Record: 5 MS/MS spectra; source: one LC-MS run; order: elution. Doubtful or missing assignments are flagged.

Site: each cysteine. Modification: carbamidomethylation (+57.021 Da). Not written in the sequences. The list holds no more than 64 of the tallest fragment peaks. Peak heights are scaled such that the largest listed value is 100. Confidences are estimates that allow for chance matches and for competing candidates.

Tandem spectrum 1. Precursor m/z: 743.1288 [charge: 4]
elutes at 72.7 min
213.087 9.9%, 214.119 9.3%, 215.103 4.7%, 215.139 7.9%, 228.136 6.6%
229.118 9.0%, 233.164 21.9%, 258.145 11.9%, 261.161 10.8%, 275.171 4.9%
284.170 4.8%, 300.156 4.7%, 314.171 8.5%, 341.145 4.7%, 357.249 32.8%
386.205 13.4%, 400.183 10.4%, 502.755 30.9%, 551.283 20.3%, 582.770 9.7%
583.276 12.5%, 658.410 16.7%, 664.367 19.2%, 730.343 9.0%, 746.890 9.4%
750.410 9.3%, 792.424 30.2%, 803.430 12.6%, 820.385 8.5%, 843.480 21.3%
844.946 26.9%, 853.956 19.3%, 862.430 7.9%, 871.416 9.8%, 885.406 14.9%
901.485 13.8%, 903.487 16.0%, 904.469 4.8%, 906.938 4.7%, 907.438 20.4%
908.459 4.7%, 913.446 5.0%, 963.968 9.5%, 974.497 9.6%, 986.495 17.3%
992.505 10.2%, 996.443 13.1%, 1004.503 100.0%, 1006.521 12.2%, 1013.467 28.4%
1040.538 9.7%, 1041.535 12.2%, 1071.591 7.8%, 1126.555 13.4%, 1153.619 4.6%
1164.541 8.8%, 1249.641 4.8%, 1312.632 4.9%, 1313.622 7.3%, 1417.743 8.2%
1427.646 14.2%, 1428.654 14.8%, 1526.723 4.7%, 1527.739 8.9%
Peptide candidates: {"FLKPYTLEEQKN(+0.98)LTVCPDGALFEQK": "85%", "FLKPYTLEEQ(+0.98)KNLTVCPDGALFEQK": "10%"}
Localization is not certain.
Peak identities (top candidate):
213.09 int(PD)
215.14 int(TL)
229.12 int(N(+0.98)L)
233.16 a2+
258.15 y2-NH3+
261.16 b2+
275.17 y2+
341.15 int(PDGA)
386.21 y3-H2O+
502.76 y9++
551.28 y4+
582.77 y10++
583.28 y10++ isotope
664.37 y5+
746.89 b12++
750.41 b6+
792.42 y7+
803.43 b13++
844.95 b14-H2O++
853.96 b14++
903.49 b15++
907.44 y8+
974.50 b16-H2O++
986.50 y9-H2O+
1004.50 y9+
1164.54 y10+
1249.64 b10+

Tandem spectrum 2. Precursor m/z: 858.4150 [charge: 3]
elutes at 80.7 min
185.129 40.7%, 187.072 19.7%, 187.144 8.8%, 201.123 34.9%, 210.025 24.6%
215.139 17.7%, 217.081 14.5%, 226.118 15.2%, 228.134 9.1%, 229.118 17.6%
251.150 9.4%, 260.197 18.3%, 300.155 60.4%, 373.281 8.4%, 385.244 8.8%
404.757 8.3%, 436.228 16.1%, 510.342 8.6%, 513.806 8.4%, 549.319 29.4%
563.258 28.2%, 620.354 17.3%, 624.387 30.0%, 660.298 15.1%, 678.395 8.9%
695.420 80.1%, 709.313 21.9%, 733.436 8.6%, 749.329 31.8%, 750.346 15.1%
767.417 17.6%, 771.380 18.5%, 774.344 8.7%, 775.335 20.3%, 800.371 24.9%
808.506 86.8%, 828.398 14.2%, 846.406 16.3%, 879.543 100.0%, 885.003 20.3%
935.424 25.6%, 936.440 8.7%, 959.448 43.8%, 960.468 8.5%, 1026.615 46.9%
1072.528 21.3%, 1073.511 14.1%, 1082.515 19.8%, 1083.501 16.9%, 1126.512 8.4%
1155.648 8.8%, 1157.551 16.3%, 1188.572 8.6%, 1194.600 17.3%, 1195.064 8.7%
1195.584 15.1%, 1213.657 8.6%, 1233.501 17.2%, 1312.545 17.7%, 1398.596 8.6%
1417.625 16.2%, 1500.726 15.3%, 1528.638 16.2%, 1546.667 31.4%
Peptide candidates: {"LADIDKDGMLDDDEFALANHLIK as its M+1 isotope": "90%"}
Peak identities:
185.13 b2+
187.07 int(AD)
187.14 y3++
201.12 int(DI-CO)
229.12 int(DI)
251.15 int(HL)
260.20 y2+
300.16 b3+
373.28 y3+
404.76 y7++
436.23 int(LANH)
510.34 y4+
513.81 y9++
624.39 y5+
678.40 y6-NH3+
695.42 y6+
709.31 b13++
771.38 b7+
808.51 y7+
828.40 b8+
879.54 y8+
959.45 b9+
1026.62 y9+
1072.53 b10+
1155.65 y10+
1417.63 b13+
1500.73 y13+
1528.64 b14-H2O+
1546.67 b14+

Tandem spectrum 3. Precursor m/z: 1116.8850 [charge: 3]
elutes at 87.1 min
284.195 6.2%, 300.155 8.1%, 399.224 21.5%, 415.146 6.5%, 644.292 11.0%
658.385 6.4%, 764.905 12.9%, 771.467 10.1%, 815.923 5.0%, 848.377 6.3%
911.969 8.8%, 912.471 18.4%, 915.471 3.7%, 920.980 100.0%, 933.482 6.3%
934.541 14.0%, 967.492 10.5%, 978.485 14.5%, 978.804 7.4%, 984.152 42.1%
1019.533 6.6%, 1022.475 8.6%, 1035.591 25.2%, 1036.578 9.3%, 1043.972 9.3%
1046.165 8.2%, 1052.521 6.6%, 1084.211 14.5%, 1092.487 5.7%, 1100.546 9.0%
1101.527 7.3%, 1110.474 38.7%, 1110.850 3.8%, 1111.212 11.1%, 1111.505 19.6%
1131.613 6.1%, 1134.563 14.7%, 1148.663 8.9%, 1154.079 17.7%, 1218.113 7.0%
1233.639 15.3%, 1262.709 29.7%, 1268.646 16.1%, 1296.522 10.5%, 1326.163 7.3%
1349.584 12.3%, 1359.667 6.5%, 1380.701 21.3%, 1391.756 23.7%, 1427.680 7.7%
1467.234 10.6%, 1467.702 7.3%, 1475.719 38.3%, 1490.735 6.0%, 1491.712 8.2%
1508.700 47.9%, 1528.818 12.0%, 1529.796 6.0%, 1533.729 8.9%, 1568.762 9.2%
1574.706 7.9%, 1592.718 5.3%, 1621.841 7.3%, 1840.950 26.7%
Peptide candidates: {"VLADPSDDTKGFFDPNTHENLTYLQLLER": "55%", "VLADPSDDTKGFFDPNTHENLTYLQLLQ(+0.98)R": "15%", "VLADPSDDTKGFFDPNTHENLTYLQ(+0.98)LLQR": "15%"}
Peak identities (top candidate):
284.20 b3+
300.16 int(LAD)
399.22 b4+
415.15 int(DPSD)
644.29 int(PSDDTK)
658.39 y5+
764.91 y12++
771.47 y6+
911.97 y15-H2O++
912.47 y15-NH3++
920.98 y15++
934.54 y7+
978.49 y16++
1035.59 y8+
1043.97 b19++
1046.17 y27+++
1092.49 b20-NH3++
1111.21 p-NH3+++
1148.66 y9+
1154.08 y19++
1218.11 y20++
1262.71 y10+
1268.65 y21++
1326.16 y22++
1391.76 y11+
1475.72 y25++
1508.70 b14+
1528.82 y12+
1568.76 y27++
1840.95 y15+

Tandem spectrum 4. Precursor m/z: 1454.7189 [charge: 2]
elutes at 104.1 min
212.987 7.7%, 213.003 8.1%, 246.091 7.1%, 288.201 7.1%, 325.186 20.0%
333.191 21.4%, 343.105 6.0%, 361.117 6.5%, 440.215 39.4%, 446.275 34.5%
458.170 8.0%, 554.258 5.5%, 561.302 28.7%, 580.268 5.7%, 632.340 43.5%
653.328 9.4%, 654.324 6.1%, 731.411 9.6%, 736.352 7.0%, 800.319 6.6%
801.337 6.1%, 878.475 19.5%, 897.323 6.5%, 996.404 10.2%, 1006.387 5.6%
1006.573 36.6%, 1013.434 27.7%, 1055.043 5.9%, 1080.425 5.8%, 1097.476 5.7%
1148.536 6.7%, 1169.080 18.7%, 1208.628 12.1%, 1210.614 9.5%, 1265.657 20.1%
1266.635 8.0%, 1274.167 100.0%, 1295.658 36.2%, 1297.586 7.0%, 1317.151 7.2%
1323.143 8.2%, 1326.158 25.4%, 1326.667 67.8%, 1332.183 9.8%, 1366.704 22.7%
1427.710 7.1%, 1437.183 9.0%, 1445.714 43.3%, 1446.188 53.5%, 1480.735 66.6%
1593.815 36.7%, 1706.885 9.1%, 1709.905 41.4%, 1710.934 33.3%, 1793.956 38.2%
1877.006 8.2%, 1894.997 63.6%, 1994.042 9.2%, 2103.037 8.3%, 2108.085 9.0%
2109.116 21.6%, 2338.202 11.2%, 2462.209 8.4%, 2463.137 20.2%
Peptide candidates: {"NMDPLNDNVTSLLNASSDKFVADLWK as its M+1 isotope": "90%"}
Peak identities:
246.09 b2+
325.19 int(PLN)
333.19 y2+
343.11 b3-H2O+
361.12 b3+
440.22 int(DPLN)
446.28 y3+
458.17 b4+
554.26 int(PLNDN)
561.30 y4+
632.34 y5+
653.33 int(PLNDNV)
731.41 y6+
800.32 b7+
878.48 y7+
996.40 b9-NH3+
1006.57 y8+
1013.43 b9+
1097.48 b10-NH3+
1169.08 y21++
1208.63 y10+
1265.66 y23-NH3++
1274.17 y23++
1295.66 y11+
1297.59 b12-NH3+
1323.14 y24-NH3++
1366.70 y12+
1445.71 p-NH3++
1480.74 y13+
1593.82 y14+
1706.89 y15+
1793.96 y16+
1877.01 y17-H2O+
1895.00 y17+
1994.04 y18+
2108.09 y19+

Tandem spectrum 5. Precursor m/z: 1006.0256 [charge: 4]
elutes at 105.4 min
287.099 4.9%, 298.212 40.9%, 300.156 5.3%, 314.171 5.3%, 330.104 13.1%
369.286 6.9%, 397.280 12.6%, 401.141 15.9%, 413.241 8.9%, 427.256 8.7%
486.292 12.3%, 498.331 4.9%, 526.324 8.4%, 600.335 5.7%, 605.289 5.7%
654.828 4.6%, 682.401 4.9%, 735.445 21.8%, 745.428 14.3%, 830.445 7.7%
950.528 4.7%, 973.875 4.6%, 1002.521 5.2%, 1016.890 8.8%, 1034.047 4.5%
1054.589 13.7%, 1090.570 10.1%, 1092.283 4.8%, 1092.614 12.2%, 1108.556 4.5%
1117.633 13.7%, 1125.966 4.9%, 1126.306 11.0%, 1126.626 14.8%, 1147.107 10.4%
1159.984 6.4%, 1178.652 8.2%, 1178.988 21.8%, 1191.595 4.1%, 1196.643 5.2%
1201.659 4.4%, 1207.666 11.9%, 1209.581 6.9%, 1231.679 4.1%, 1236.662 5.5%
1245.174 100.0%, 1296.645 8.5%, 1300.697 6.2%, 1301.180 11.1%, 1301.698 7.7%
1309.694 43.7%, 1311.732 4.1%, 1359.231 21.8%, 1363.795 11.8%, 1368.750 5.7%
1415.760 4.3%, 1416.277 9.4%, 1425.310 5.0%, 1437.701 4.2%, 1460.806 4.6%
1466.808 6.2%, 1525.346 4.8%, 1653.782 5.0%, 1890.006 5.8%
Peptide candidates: {"(+43.01)-DGNASGTTLLEALDCILPPTRPTDKPLRLPLQDVYK": "90%"}
Peak identities:
300.16 int(ALD)
314.17 int(LEA)
330.10 b3+
401.14 b4+
427.26 int(LLEA)
735.45 y12++
745.43 y19+++
973.88 y25+++
1016.89 y26+++
1054.59 y27+++
1092.28 y28+++
1092.61 y28+++ isotope
1117.63 y19++
1125.97 y29+++
1126.31 y29+++ isotope
1178.65 y31+++
1178.99 y31+++ isotope
1207.67 y32+++
1359.23 y23-H2O++
1416.28 y24-NH3++

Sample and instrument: The sample was prepared from Homo sapiens. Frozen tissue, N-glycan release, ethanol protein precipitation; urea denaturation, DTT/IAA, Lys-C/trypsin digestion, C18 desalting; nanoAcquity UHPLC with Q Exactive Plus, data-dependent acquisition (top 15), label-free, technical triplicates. Experimental condition: material: lung tissue; clinical group: lung adenocarcinoma tumor; method: nanoLC-MS/MS, Q Exactive Plus, data-dependent, label-free. Proteolysis: trypsin. Method used for fragmentation: HCD.